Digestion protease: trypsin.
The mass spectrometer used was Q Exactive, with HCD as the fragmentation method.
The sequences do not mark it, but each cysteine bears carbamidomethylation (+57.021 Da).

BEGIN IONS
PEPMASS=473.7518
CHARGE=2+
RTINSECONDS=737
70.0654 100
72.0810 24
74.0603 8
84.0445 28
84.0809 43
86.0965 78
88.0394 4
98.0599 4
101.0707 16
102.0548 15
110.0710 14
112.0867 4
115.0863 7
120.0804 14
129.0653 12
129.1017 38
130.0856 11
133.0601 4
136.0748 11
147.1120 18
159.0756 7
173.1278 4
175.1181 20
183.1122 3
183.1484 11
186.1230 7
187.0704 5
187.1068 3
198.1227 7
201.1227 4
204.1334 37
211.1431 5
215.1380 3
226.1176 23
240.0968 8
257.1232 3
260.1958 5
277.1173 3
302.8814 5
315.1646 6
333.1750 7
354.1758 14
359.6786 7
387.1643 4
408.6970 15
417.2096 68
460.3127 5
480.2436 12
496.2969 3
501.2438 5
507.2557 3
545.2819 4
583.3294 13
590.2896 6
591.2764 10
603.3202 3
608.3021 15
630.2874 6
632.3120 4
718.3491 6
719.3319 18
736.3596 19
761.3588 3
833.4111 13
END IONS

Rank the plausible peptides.
LPQQFEGK
Posterior probability: 0.99
Alternatives: none in contention

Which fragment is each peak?
m/z 70.0654: immonium P
m/z 86.0965: immonium L/I
m/z 417.2096: y7^2
m/z 84.0809: immonium K-NH3
m/z 129.1017: y1-H2O
m/z 204.1334: y2
m/z 84.0445: immonium E-H2O
m/z 226.1176: internal-PQ
m/z 736.3596: y6
m/z 719.3319: y6-NH3
m/z 147.1120: y1
m/z 101.0707: immonium Q
m/z 102.0548: immonium E
m/z 608.3021: y5
m/z 408.6970: y7-NH3^2
m/z 120.0804: immonium F
m/z 354.1758: internal-PQQ
m/z 833.4111: y7
m/z 480.2436: y4
m/z 130.0856: y1-NH3
m/z 183.1484: a2
m/z 591.2764: y5-NH3
m/z 186.1230: y2-H2O
m/z 198.1227: internal-PQ-CO
m/z 359.6786: y6-H2O^2
m/z 159.0756: internal-EG-CO
m/z 333.1750: y3
m/z 630.2874: internal-PQQFE
m/z 315.1646: y3-H2O
m/z 718.3491: y6-H2O
m/z 590.2896: y5-H2O
m/z 187.0704: internal-EG
m/z 501.2438: internal-PQQF
m/z 211.1431: b2
m/z 257.1232: internal-QQ
m/z 187.1068: y2-NH3
m/z 277.1173: internal-FE